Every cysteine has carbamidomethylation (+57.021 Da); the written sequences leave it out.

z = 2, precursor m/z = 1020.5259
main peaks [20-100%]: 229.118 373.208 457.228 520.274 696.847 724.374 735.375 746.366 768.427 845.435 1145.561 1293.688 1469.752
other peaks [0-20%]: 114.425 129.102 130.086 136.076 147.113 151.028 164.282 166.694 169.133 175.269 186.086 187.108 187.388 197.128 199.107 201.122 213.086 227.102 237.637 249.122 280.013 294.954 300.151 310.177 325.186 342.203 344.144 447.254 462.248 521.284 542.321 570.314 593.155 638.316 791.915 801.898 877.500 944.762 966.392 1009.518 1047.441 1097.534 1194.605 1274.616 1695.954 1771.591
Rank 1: LDLDIPVQHYVPEFPEK selected as M+1
Posterior probability: 90%
Elemental formula: C96H143N21O28
Matched intensity: 73%
Bonds covered: 10 of 16
Source protein: Serine beta-lactamase-like protein LACTB, mitochondrial (LACTB, P83111)
Neutral mass: 2039.037 Da (M+1 peak)
Stretches of unproven order: L1-D2, P6-Q8, H9-Y10, P12-E13, P15-E16
Peak assignments: 129.102 [y1-H2O], 130.086 [y1-NH3], 136.076 [immonium Y], 147.113 [y1], 169.133 [PV-CO internal], 197.128 [PV internal], 199.107 [PE-CO internal], 201.122 [a2], 227.102 [PE internal], 229.118 [b2], 325.186 [PVQ internal], 342.203 [b3], 344.144 [DLD internal], 373.208 [y3], 457.228 [b4], 462.248 [PVQH internal], 520.274 [y4], 542.321 [a5], 570.314 [b5], 724.374 [PVQHYV internal], 735.375 [y12^2+], 746.366 [y6], 791.915 [y13^2+], 845.435 [y7], 1145.561 [y9], 1194.605 [b10], 1293.688 [b11], 1469.752 [y12]

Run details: Taxon: Homo sapiens. Digestion protease: trypsin. Fragment ions were generated by HCD.